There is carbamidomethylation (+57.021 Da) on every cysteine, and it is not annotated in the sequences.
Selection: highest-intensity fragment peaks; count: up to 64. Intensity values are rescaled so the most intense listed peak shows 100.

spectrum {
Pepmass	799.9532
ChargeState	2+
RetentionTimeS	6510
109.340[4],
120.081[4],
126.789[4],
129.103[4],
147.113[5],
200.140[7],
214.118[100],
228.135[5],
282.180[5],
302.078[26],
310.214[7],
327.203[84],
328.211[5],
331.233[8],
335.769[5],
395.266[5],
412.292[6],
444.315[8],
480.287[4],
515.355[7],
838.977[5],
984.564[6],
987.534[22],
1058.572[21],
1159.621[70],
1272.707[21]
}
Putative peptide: VNLLTADEEVALALK, 0.99
Modified residues: none
Chemical formula: C71H123N17O24
Theoretical neutral mass: 1597.8927 Da
Error: -0.5 ppm
Cleavages seen: 9 of 14
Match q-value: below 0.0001
Protein match: RNA polymerase sigma factor SigA (sigA, A0A3S6QT04)
Location: 111-125
Taxon: Liquorilactobacillus hordei
Precursor neutral mass: 1597.892 Da
Labelled peaks: 129.103 -> y1-H2O; 147.113 -> y1; 200.140 -> NL-CO internal; 214.118 -> b2; 228.135 -> NL internal; 327.203 -> b3; 331.233 -> y3; 444.315 -> y4; 515.355 -> y5; 987.534 -> y9; 1058.572 -> y10; 1159.621 -> y11; 1272.707 -> y12

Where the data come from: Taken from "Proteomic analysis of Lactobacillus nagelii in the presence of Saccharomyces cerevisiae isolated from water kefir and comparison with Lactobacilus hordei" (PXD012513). The sample: organism: Liquorilactobacillus hordei; strain: TMW 1.1822; material: whole culture cells; treatment: none (single culture); time: 10 hour; medium: water kefir medium. The protease here was trypsin. Setup: Q Exactive HF, HCD.